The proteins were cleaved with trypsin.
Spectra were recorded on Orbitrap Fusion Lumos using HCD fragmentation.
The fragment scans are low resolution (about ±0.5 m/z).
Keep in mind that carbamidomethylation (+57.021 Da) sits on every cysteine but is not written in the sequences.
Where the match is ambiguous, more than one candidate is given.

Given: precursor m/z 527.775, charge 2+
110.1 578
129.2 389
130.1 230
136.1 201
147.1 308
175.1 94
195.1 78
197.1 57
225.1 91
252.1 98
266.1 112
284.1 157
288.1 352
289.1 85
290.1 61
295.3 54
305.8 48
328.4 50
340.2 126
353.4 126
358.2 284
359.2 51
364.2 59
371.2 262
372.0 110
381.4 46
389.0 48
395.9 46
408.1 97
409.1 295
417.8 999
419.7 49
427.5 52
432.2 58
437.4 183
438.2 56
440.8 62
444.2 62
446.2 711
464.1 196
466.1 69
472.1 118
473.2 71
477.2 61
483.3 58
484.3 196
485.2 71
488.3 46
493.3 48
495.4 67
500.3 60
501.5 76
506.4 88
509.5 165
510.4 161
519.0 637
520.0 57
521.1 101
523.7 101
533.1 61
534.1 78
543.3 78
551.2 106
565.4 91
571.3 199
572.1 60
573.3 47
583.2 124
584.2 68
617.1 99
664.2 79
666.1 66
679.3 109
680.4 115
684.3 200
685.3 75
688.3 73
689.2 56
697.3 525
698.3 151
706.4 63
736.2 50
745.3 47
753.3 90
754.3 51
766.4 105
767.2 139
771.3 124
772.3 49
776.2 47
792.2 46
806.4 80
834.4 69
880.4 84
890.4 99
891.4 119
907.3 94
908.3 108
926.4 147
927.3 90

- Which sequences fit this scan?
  {"YGHNVISHK": "very strong"}

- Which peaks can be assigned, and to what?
  147.1: y1; 284.1: y2; 371.2: y3; 484.3: y4; 583.2: y5; 697.3: y6; 834.4: y7; 417.8: y7^2; 446.2: y8^2; 358.2: b3; 472.1: b4; 571.3: b5; 684.3: b6; 771.3: b7; 908.3: b8; 129.2: y1-H2O; 266.1: y2-H2O; 680.4: y6-NH3; 753.3: b7-H2O; 890.4: b8-H2O; 444.2: a4; 543.3: a5; 880.4: a8; 340.2: b3-H2O or y6-H2O^2; 891.4: y8 or b8-NH3; 519.0: p-H2O^2; 110.1: Imm-H; 359.2: b3 M+1; 485.2: y4 M+1; 572.1: b5 M+1; 685.3: b6 M+1; 698.3: y6 M+1; 772.3: b7 M+1

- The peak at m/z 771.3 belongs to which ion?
  It is b7 at m/z 771.3: the first 7 residues (YGHNVIS), charge 1+.

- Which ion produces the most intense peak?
  At m/z 417.8: y7^2, corresponding to the last 7 residues (HNVISHK), charge 2+.